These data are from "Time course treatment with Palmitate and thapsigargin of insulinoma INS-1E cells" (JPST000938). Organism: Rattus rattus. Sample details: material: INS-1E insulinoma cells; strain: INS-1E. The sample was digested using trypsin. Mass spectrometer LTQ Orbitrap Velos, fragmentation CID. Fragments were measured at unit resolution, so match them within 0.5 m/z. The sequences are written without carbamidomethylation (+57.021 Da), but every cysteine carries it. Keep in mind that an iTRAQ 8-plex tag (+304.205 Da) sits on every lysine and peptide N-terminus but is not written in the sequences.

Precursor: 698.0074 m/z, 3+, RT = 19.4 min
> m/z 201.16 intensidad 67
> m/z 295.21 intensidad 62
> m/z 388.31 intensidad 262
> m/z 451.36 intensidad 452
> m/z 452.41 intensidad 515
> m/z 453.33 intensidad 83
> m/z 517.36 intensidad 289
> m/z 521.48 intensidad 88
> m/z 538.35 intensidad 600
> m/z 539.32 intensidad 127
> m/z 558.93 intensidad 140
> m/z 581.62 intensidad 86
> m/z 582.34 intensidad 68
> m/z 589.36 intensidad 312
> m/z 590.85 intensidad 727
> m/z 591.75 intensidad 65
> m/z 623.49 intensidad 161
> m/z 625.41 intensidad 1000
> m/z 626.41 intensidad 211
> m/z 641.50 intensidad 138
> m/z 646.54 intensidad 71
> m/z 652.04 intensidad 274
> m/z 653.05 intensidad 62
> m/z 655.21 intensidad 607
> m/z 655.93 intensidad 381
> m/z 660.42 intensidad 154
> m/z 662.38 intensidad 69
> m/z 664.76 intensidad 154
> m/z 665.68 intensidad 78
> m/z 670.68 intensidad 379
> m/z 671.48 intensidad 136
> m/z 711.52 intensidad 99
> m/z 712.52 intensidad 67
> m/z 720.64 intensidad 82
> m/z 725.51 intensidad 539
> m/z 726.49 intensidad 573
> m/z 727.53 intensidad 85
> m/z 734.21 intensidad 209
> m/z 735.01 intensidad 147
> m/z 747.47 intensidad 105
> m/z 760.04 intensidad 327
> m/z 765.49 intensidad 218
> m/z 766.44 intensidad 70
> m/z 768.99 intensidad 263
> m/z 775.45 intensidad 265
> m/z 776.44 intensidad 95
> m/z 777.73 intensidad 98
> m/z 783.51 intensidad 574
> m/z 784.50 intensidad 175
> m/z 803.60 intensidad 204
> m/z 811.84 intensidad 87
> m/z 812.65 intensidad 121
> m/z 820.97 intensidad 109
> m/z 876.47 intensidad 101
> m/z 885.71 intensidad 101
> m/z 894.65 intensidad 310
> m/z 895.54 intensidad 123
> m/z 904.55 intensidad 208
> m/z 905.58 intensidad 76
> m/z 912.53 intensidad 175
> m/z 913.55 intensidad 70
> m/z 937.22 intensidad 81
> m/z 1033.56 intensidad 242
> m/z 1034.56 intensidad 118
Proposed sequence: FHADEEM(ox)EGTSSK, probability 99%
Formula: C74[13C]14H138N22[15N]2O32S
Precursor error: -1.7 ppm
Matched intensity: 68%
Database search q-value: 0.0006
Precursor neutral mass: 2091.000 Da
Matched peaks:
y3 625.41
b7(2+) 590.85
b8(2+) 655.21
y2 538.35
y5 783.51
y4 726.49
b10-18(2+) 725.51
b1 452.41
y1 451.36
b2 589.36
b6(2+) 517.36
b4 775.45
b11-18(2+) 768.99
b4(2+) 388.31
b6 1033.56
y5-18 765.49
y3+i 626.41
b5 904.55
y5+i 784.50
y6 912.53
b3 660.42
y2+i 539.32
b6+i 1034.56
y12(2+) 820.97
a4 747.47
a5 876.47
b4+i 776.44
y4+i 727.53
b1+i 453.33
b5+i 905.58
b8-18(2+) 646.54
y6+i 913.55
b2(2+) 295.21